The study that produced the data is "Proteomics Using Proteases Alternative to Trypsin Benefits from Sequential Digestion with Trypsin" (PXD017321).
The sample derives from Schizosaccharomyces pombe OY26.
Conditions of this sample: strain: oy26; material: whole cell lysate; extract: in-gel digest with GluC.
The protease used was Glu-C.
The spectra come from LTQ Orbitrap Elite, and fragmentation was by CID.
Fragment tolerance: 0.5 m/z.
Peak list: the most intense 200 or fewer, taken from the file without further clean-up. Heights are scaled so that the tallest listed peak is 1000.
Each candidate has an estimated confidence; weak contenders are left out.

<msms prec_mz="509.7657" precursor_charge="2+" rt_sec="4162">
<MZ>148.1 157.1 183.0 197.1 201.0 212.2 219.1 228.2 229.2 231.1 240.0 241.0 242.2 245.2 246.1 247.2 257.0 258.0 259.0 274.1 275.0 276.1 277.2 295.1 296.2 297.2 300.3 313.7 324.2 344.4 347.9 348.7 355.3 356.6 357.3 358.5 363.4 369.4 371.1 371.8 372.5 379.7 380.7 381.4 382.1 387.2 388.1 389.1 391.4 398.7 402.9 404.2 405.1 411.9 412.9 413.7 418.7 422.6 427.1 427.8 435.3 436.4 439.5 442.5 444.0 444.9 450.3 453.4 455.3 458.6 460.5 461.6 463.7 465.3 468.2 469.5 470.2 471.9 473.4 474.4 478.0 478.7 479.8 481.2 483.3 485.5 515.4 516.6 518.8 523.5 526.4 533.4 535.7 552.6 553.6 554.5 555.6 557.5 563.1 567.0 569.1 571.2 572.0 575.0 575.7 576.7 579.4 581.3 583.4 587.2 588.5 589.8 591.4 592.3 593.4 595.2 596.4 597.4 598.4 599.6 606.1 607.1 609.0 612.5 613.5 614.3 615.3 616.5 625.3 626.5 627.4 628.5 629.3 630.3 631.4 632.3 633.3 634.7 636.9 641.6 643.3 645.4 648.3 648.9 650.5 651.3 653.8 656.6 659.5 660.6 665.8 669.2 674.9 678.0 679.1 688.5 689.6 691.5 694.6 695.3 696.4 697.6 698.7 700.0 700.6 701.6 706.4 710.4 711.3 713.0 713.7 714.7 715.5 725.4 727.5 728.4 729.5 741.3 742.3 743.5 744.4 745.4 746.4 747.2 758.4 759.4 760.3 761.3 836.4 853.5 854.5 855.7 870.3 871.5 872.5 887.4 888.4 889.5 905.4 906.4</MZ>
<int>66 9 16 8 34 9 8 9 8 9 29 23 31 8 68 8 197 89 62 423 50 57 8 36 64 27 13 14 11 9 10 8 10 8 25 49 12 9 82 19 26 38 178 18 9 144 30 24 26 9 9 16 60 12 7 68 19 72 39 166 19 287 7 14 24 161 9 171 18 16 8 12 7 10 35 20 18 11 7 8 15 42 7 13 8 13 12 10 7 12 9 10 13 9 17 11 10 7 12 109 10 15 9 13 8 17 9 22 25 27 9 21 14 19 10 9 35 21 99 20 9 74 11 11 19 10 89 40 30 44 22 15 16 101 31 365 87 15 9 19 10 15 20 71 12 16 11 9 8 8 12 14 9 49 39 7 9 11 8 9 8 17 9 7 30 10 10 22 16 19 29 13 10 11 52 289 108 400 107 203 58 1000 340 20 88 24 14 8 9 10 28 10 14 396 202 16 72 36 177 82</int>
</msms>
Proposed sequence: IC[Carbamidomethyl]LKDLQE (confidence 0.99)
Elemental formula: C43H75N11O15S
Theoretical neutral mass: 1017.5165 Da
Error: +0.4 ppm
Bonds covered: 6 of 7
Observed mass: 1017.517 Da
What each peak is: y6 = 745.4; b2 = 274.1; b7 = 871.5; y5 = 632.3; y6 iso1 = 746.4; y6-NH3 = 728.4; b7++ = 436.4; b6 = 743.5; b7 iso1 = 872.5; y7 = 905.4; y7++ = 453.4; b3 = 387.2; y6-NH3 iso1 = 729.5; b5 = 630.3; y5-NH3 = 615.3; y5 iso1 = 633.3; y3-H2O = 371.1; y7 iso1 = 906.4; y7-NH3 = 888.4; a2 = 246.1; y1 = 148.1; b6 iso1 = 744.4; y2 = 276.1; y6-H2O = 727.5; y5-NH3 iso1 = 616.5; y7-NH3 iso1 = 889.5; b5 iso1 = 631.4; b3 iso1 = 388.1; b7-NH3 = 854.5; b7-NH3 iso1 = 855.7